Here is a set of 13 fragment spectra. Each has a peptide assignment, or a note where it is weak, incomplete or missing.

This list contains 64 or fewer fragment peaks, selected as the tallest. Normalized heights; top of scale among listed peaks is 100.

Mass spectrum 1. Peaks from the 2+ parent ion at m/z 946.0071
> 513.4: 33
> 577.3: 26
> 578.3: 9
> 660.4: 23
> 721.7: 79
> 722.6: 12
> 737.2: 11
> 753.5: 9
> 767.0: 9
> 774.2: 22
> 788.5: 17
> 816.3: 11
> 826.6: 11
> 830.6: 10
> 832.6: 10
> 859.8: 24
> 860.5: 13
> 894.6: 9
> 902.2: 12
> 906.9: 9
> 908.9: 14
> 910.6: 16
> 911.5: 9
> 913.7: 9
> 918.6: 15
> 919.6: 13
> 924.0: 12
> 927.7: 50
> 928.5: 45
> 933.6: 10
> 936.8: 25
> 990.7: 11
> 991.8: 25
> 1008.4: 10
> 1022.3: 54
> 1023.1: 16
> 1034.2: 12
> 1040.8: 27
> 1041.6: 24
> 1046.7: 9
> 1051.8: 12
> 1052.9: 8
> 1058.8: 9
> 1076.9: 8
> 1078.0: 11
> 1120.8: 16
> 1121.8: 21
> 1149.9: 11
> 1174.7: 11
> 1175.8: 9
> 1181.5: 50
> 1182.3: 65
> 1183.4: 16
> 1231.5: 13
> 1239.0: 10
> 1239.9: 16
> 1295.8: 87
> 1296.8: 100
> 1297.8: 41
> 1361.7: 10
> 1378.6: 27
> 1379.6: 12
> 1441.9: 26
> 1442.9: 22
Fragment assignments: 832.6 (y8+), 1046.7 (y10+ +VD), 1174.7 (y11+ +K), 1441.9 (y14+ +PGI), 721.7 (y14++), 859.8 (y16++ +YI), 1361.7 (b13+), 936.8 (parent-H2O++), 1175.8 (y11+ isotope), 1442.9 (y14+ isotope)
Call: GDYIPGIKVDGMDVLAVK isolated at M+1
Confidence: 0.25

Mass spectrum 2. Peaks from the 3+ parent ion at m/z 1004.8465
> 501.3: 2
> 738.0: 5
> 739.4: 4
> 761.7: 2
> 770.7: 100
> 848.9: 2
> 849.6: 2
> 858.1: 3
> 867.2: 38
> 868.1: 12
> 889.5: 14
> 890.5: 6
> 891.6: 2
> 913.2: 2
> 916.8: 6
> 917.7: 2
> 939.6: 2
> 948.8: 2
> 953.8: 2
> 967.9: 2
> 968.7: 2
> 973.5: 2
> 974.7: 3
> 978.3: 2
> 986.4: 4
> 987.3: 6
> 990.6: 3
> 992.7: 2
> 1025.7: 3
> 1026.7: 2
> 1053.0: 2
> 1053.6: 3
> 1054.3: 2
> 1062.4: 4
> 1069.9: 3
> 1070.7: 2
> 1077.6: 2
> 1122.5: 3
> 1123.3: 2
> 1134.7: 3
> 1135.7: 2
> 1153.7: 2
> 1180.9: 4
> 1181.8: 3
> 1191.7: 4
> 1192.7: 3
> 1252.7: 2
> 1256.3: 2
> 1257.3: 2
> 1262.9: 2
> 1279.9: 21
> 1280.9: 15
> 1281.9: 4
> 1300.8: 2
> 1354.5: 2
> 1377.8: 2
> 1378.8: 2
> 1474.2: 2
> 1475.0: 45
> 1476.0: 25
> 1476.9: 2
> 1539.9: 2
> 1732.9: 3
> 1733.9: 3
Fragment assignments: 889.5 (y8+), 990.6 (y9+ +T), 1077.6 (y10+ +S), 1134.7 (y11+ +G), 1191.7 (y12+ +G), 1377.8 (y13+ +W), 1732.9 (y16+ +PEE), 867.2 (y16++), 916.8 (y17++ +V), 953.8 (b8+), 1180.9 (b10+ +NL), 1279.9 (b11+ +V), 1062.4 (b19++), 1256.3 (b22++ +PMC[Carbamidomethyl]), 858.1 (y16-H2O++), 890.5 (y8+ isotope), 1135.7 (y11+ isotope), 1181.8 (b10+ isotope), 1192.7 (y12+ isotope), 1280.9 (b11+ isotope), 1378.8 (y13+ isotope), 1733.9 (y16+ isotope)
Call: VKQELLELNLVPEEWGGSTPMC[Carbamidomethyl]PVSAK isolated at M+1
Confidence: 0.90

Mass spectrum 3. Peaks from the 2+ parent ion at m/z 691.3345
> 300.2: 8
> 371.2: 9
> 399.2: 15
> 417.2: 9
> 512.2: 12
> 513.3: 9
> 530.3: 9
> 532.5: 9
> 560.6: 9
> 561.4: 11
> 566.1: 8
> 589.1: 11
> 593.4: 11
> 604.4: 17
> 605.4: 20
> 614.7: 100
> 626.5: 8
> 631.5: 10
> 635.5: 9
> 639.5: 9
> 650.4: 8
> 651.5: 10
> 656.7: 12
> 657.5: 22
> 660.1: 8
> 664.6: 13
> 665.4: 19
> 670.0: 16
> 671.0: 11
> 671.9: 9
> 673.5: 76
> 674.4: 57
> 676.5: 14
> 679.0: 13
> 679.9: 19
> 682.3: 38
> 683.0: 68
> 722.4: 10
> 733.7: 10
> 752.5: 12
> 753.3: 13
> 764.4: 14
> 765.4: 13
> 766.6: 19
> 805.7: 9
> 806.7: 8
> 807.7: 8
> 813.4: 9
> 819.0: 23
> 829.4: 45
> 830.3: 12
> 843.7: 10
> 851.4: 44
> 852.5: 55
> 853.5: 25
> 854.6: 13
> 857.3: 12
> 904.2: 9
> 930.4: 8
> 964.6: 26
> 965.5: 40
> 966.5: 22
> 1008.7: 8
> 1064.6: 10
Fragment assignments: 604.4 (y6+), 764.4 (y7+ +C[Carbamidomethyl]), 851.4 (y8+ +S), 964.6 (y9+ +L), 532.5 (y10++ +V), 626.5 (y12++ +GM), 417.2 (b4+), 530.3 (b5+ +L), 300.2 (b3-H2O+), 399.2 (b4-H2O+), 512.2 (b5-H2O+), 682.3 (parent-H2O++)
Call: EGMVLSC[Carbamidomethyl]SSALAR isolated at M+1
Confidence: 0.90

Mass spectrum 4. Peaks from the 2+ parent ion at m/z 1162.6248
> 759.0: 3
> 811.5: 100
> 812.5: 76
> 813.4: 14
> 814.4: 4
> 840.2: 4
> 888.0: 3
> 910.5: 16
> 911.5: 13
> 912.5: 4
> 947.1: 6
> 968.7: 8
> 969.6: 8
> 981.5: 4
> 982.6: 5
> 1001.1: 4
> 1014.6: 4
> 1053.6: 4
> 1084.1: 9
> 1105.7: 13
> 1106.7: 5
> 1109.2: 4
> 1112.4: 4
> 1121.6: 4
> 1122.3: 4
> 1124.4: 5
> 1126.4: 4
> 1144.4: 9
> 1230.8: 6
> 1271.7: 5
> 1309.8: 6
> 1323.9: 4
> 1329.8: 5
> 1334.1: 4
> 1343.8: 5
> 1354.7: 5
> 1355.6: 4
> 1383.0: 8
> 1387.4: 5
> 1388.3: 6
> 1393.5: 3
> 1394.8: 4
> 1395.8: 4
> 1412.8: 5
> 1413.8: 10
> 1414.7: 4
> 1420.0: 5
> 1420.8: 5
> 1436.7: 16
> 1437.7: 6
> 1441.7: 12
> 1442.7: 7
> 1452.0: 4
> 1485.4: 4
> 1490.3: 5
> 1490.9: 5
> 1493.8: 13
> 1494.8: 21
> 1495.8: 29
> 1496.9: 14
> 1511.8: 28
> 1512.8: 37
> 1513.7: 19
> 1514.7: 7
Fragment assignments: 811.5 (y9+), 910.5 (y10+ +V), 981.5 (y11+ +A), 1014.6 (b11+), 1412.8 (b16+), 1511.8 (b17+ +V), 1053.6 (b12-H2O+), 1394.8 (b16-H2O+), 1395.8 (b16-NH3+), 1493.8 (b17-H2O+), 1494.8 (b17-NH3+)
Call: LLGSAATALSEGAQAAVPGPAASGVR isolated at M+2
Confidence: 0.60

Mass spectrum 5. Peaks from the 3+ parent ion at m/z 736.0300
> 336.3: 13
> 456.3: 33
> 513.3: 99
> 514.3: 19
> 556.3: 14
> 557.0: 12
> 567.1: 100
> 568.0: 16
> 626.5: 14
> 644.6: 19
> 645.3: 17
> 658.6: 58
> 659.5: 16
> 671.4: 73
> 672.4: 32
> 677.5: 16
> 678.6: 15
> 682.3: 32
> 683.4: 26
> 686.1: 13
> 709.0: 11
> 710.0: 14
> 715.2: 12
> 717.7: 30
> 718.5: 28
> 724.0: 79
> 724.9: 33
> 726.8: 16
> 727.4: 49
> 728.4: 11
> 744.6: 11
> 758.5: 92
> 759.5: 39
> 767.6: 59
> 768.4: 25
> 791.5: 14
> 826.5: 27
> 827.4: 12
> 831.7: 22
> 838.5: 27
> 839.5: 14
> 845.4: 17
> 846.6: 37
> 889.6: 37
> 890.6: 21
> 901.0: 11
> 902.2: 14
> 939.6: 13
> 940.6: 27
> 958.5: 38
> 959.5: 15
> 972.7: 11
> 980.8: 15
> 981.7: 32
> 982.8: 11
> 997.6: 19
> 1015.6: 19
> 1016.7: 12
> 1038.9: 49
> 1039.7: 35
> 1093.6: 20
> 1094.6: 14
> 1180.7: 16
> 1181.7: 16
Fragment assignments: 671.4 (y6+), 336.3 (y6++), 758.5 (y7+ +S), 889.6 (y8+ +M), 1093.6 (y10+ +GF), 1180.7 (y11+ +S), 831.7 (y15++), 1038.9 (y18++ +DWL), 838.5 (b7+), 658.6 (b11++), 724.0 (b12++ +M), 767.6 (b13++ +S), 1015.6 (b18++), 556.3 (b9++ or y5-H2O+), 672.4 (y6+ isotope), 759.5 (y7+ isotope), 839.5 (b7+ isotope), 890.6 (y8+ isotope), 1094.6 (y10+ isotope)
Call: KDWLASHWSGFMSPAQLSR isolated at M+2
Confidence: 0.99

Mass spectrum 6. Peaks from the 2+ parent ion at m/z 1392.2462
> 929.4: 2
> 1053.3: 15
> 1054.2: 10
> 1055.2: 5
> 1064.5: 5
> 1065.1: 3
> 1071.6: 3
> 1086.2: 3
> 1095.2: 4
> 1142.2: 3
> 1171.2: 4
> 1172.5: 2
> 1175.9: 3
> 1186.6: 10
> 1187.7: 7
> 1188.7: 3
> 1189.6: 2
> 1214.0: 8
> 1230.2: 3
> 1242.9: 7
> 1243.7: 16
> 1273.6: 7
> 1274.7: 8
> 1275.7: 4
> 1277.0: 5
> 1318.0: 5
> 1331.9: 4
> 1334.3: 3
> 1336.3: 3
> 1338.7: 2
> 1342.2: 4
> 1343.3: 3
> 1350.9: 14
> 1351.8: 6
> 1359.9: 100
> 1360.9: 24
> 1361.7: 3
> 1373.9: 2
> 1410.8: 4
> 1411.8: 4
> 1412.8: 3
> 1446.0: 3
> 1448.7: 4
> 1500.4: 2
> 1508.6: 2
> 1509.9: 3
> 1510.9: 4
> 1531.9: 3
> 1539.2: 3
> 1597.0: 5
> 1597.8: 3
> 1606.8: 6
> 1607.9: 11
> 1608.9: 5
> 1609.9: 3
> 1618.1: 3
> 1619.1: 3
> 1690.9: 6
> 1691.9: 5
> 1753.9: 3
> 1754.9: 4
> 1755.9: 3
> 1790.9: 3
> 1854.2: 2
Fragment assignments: 1186.6 (y10+), 1273.6 (y11+ +S), 1410.8 (y12+ +H), 1509.9 (y13+ +V), 1606.8 (y14+ +P), 1753.9 (y15+ +M[Oxidation]), 929.4 (b9+), 1071.6 (y9-H2O+), 1187.7 (y10+ isotope), 1411.8 (y12+ isotope), 1754.9 (y15+ isotope)
Call: VFQGVGVELVM[Oxidation]PVHSPAVQQIEFVR isolated at M+2
Confidence: 0.90

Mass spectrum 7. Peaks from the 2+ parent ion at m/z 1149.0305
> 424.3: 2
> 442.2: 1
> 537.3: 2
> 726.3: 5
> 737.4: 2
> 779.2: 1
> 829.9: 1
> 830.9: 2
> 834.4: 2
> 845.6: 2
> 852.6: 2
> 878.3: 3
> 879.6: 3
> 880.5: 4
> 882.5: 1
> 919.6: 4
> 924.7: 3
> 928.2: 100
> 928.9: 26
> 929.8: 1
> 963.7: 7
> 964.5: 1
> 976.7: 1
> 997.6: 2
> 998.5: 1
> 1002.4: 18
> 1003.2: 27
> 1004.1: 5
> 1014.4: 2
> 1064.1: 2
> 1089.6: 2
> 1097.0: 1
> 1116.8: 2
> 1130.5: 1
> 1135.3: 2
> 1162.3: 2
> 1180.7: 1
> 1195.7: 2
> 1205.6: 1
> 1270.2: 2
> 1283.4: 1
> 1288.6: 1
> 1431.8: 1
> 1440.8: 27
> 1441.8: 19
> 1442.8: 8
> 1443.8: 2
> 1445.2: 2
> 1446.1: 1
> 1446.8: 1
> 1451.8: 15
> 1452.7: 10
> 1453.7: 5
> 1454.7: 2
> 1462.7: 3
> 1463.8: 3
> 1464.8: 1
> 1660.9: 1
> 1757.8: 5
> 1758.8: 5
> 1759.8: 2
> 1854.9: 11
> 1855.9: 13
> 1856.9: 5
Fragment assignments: 737.4 (y6+), 1462.7 (y14+), 1757.8 (y17+ +PPT), 879.6 (y17++), 1854.9 (y18+ +P), 928.2 (y18++), 963.7 (y19++ +A), 1014.4 (y20++ +T), 1002.4 (b11+), 1463.8 (y14+ isotope), 1758.8 (y17+ isotope), 1855.9 (y18+ isotope)
Call: GLVTAPPPTPAGQAGEDAEDC[Carbamidomethyl]SR isolated at M+1
Confidence: 0.90

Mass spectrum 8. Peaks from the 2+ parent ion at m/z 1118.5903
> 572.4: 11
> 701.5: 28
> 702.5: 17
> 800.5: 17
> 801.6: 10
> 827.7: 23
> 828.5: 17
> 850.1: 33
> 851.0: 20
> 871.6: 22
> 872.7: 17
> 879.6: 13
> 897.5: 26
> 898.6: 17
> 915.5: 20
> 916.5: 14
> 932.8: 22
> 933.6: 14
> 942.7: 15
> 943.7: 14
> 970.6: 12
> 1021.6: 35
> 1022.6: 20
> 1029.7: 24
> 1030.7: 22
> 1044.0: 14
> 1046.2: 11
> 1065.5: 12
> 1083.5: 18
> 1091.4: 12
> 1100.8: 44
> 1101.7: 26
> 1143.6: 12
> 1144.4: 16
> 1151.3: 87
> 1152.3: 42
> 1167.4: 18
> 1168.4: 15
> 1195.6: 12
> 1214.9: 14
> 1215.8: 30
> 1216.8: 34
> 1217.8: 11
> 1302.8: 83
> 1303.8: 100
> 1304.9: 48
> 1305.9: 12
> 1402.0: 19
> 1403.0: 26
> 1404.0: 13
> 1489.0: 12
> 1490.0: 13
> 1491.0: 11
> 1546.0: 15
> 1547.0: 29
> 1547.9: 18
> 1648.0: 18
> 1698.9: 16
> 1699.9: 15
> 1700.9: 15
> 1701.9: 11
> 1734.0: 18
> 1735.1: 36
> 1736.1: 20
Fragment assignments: 572.4 (y5+), 701.5 (y6+ +E), 800.5 (y7+ +V), 871.6 (y8+ +A), 942.7 (y9+ +A), 1029.7 (y10+ +S), 1215.8 (y12+ +VS), 1302.8 (y13+ +S), 1402.0 (y14+ +V), 1489.0 (y15+ +S), 1546.0 (y16+ +G), 1734.0 (y18+ +ST), 915.5 (b10-H2O+), 801.6 (y7+ isotope), 916.5 (b10-H2O+ isotope), 1490.0 (y15+ isotope)
Call: AETSISTGSVSVSSAAVELAQLK isolated at M+1
Confidence: 0.99

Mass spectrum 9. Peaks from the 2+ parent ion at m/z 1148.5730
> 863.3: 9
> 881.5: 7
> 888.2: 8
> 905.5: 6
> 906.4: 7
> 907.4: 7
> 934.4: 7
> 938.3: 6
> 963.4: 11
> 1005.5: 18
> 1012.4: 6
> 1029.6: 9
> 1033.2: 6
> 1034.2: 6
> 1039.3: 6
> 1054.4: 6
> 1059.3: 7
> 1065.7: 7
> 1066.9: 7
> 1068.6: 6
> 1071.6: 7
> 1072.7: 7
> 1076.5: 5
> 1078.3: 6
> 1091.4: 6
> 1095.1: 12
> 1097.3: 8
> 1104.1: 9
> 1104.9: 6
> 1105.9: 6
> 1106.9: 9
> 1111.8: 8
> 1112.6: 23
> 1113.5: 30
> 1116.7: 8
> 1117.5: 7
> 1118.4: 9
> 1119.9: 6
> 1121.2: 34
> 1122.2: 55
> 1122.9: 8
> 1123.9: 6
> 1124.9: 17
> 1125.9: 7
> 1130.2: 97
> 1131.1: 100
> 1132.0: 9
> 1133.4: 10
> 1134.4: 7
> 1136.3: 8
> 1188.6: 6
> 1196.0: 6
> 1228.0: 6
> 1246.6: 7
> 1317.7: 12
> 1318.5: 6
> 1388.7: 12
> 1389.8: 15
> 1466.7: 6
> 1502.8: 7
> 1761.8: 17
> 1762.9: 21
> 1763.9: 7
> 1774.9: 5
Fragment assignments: 863.3 (y7+), 934.4 (y8+ +A), 1005.5 (y9+ +A), 1133.4 (y10+ +Q), 1246.6 (y11+ +L), 1317.7 (y12+ +A), 1388.7 (y13+ +A), 1761.8 (y16+ +PYI), 881.5 (y16++), 907.4 (b7+), 1134.4 (y10+ isotope), 1318.5 (y12+ isotope), 1762.9 (y16+ isotope)
Call: WLAYPYIAALQAATAEEEER isolated at M+1
Confidence: 0.90

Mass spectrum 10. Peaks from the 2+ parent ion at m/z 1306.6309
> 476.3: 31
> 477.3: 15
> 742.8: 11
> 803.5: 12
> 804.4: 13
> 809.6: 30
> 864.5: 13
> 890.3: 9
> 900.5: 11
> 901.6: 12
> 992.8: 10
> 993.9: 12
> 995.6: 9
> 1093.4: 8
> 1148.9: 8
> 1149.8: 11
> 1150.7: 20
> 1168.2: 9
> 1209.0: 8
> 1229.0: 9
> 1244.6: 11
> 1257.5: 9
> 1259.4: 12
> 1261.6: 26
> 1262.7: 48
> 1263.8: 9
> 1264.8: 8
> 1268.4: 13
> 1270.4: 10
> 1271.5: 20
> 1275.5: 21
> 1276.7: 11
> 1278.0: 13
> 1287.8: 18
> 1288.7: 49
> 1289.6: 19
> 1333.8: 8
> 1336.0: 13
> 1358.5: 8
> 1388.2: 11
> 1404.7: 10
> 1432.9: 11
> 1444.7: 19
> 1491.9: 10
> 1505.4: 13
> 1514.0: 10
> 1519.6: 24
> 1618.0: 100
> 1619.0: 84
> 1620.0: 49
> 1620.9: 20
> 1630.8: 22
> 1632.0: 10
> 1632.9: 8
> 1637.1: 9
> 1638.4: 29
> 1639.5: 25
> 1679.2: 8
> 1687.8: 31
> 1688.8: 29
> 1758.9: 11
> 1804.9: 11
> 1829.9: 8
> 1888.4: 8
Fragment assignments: 890.3 (y9+), 1333.8 (y13+), 1404.7 (y14+ +A), 1630.8 (y16+ +PE), 1687.8 (y17+ +G), 1758.9 (y18+ +A), 1829.9 (y19+ +A), 1261.6 (b13-NH3+), 1632.0 (y16+ isotope), 1688.8 (y17+ isotope)
Call: VQQLLAEAAGPEAGEQEEGAEAGSNR isolated at M+1
Confidence: 0.65

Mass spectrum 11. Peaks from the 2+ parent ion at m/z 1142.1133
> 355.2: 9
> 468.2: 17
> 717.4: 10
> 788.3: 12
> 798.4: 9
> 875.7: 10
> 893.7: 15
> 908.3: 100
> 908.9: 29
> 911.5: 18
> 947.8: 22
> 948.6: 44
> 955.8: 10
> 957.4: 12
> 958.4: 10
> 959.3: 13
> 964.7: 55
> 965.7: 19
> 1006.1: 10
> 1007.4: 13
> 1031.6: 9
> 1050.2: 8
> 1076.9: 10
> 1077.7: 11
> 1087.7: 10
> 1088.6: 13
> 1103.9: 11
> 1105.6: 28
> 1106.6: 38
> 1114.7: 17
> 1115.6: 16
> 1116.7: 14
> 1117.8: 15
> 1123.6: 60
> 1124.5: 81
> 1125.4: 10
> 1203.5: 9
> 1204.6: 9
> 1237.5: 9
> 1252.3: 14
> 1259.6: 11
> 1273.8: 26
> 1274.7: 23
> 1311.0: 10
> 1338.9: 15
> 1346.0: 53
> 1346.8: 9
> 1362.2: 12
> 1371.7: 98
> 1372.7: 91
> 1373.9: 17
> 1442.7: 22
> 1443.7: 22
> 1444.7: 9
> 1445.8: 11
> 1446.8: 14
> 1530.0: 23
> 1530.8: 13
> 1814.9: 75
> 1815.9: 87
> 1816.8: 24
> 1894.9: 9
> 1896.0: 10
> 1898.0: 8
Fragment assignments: 717.4 (y6+), 788.3 (y7+ +A), 1203.5 (y12+), 1274.7 (y13+ +A), 1371.7 (y14+ +P), 1442.7 (y15+ +A), 1814.9 (y19+), 908.3 (y19++), 964.7 (y20++ +L), 355.2 (b4+), 468.2 (b5+ +L), 911.5 (b10+), 893.7 (b10-H2O+), 1372.7 (y14+ isotope), 1443.7 (y15+ isotope), 1815.9 (y19+ isotope)
Call: ALAVLPSTSAPASGEAAATAAWLR isolated at M+1
Confidence: 0.90

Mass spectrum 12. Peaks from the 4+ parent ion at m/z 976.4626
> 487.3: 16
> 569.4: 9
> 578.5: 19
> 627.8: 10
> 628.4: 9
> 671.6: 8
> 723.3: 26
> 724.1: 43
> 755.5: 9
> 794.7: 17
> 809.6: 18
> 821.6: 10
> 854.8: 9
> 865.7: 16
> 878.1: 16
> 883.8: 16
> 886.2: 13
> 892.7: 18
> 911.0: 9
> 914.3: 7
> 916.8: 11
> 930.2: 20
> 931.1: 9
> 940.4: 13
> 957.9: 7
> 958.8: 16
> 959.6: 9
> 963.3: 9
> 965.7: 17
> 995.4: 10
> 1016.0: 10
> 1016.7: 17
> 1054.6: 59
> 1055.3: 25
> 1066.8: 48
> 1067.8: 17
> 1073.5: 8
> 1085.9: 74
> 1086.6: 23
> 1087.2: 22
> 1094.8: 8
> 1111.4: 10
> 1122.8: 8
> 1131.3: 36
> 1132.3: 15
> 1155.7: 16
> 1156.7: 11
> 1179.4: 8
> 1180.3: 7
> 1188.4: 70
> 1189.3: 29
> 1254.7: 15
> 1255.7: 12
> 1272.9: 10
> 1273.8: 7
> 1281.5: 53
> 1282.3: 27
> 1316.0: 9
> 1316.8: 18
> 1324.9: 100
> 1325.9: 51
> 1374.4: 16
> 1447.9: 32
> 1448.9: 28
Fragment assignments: 930.2 (y19++), 965.7 (y20++ +A), 1016.0 (y21++ +T), 1066.8 (y22++ +T), 1131.3 (y23++ +E), 1188.4 (y24++ +N), 1281.5 (y25++ +W), 1324.9 (y26++ +S), 1374.4 (y27++ +V), 1073.5 (y33+++), 1155.7 (b11+), 578.5 (b11++), 1254.7 (b12+ +V), 627.8 (b12++), 821.6 (b15++ +SWN), 886.2 (b16++ +E), 1087.2 (b20++), 1054.6 (y10-NH3+), 940.4 (b8+ or y28+++), 1156.7 (b11+ isotope), 1255.7 (b12+ isotope)
Call: WLHFTPSASGAVSWNETTAEAAGAADDSSHSTVSKPTK isolated at M+1
Confidence: 0.85
Lower-ranked matches: WLHFTPSASGAVSWN[Deamidated]ETTAEAAGAADDSSHSTVSKPTK, probability 0.05
The extra dalton could be deamidation or an isotope peak.

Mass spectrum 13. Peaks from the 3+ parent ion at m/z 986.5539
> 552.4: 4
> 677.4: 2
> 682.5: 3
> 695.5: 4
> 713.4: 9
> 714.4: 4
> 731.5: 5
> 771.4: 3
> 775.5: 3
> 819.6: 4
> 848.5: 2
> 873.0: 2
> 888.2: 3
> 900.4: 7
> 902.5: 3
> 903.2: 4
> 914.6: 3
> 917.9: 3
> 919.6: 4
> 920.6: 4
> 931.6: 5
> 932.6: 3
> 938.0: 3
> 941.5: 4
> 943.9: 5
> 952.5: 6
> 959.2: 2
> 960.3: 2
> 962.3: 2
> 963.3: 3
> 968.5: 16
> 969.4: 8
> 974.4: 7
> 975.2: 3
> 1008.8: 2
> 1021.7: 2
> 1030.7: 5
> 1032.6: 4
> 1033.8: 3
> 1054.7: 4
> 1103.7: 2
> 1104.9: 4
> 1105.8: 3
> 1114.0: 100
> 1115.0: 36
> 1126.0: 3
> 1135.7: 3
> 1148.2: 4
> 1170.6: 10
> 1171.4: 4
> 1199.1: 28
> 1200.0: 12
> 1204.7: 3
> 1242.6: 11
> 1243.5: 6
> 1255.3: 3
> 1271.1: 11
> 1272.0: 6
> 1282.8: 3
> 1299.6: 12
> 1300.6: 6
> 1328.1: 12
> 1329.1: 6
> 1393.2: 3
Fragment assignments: 682.5 (y6+), 819.6 (y7+ +H), 920.6 (y8+ +T), 1008.8 (y19++), 1114.0 (y21++ +PL), 1170.6 (y22++ +L), 1199.1 (y23++ +G), 1242.6 (y24++ +S), 1271.1 (y25++ +G), 1328.1 (y27++ +GG), 941.5 (b12+), 713.4 (b10-H2O+), 1299.6 (b28++ or y26++), 714.4 (b10-H2O+ isotope)
Call: GASSGGGSGLPLLVTAAVDEIALTHPLLLAR isolated at M+1
Confidence: 0.99

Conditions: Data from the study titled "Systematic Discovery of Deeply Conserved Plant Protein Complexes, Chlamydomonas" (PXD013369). Origin (species): Chlamydomonas reinhardtii. The proteins had been digested by trypsin. MS2 resolution: low (0.5 m/z tolerance).